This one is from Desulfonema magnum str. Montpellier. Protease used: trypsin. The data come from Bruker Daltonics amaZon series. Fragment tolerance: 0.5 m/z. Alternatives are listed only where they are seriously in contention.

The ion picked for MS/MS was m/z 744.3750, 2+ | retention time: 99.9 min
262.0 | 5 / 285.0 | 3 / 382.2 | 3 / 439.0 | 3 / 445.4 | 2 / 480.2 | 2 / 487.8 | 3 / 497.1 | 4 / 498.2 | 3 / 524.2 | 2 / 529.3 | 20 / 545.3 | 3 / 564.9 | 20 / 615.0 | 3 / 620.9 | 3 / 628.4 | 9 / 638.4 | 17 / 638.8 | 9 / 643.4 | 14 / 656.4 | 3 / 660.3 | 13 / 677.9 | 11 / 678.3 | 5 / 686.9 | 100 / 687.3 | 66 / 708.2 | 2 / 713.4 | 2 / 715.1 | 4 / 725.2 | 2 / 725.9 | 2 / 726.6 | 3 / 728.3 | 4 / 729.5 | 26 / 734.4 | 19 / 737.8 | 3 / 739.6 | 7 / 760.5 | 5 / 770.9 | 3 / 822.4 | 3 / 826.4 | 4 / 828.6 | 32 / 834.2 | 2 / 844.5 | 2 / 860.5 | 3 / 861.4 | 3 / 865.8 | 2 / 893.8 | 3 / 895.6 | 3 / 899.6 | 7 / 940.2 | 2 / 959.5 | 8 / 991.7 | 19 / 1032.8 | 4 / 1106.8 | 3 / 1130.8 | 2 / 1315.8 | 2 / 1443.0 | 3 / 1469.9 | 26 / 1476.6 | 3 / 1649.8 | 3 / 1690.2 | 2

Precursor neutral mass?
Subtract 1.00728 from the m/z and multiply the result by 2: 1486.735 Da.

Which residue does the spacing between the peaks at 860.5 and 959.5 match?
Subtraction gives 99.0, which matches the residue mass of valine (V) (99.1).

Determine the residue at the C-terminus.
Arginine, written R.

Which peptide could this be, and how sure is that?
* DPFHYVTVPAVSR (99%)

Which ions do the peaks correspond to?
{"y12++": 686.9, "y8": 828.6, "y7": 729.5, "y10++": 564.9, "y5": 529.3, "y9": 991.7, "y11++": 638.4, "b5": 660.3, "y12-H2O++": 677.9, "y6": 628.4, "b8": 959.5, "y2": 262.0, "b4": 497.1, "b7": 860.5}

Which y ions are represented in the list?
y2, y5, y6, y7, y8, y9, y10, y11 and y12.